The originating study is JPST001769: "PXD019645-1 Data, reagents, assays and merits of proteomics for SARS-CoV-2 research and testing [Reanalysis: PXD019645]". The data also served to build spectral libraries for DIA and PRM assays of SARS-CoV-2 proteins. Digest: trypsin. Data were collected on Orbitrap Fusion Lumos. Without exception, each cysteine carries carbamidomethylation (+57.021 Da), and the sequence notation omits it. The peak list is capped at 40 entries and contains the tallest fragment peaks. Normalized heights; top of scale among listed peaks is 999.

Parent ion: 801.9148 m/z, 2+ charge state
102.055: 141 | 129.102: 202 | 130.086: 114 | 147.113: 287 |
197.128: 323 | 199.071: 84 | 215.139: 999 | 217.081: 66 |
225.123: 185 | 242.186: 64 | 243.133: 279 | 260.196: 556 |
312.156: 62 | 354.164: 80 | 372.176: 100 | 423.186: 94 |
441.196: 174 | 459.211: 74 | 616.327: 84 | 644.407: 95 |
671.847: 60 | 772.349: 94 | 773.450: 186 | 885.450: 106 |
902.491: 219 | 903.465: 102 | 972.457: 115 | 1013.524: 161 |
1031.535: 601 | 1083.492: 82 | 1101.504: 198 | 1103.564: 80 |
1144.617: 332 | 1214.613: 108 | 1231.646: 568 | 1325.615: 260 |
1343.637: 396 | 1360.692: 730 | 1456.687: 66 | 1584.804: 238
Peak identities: 215.139 is a2, 1360.692 is y11, 1031.535 is y8, 1231.646 is y10, 260.196 is y2, 1343.637 is b11, 1144.617 is y9, 147.113 is y1, 243.133 is b2, 1325.615 is b11-H2O, 902.491 is y7, 129.102 is y1-H2O, 773.450 is y6, 225.123 is b2-H2O, 441.196 is b4-H2O, 1013.524 is y8-H2O, 102.055 is a1, 130.086 is y1-NH3, 1214.613 is y10-NH3, 372.176 is b3, 644.407 is y5, 616.327 is y10++, 199.071 is internal ES-H2O, 354.164 is b3-H2O, 459.211 is b4, 217.081 is internal ES, 242.186 is y2-H2O, 671.847 is y11-H2O++
Putative IDs:
1. EIESLEEERLDLK (confidence 99%)
PTMs: none
Cleavages seen: 9 of 12
Neutral mass: 1601.815 Da
Order not fixed by the main ion series: E1-I2, R9-D11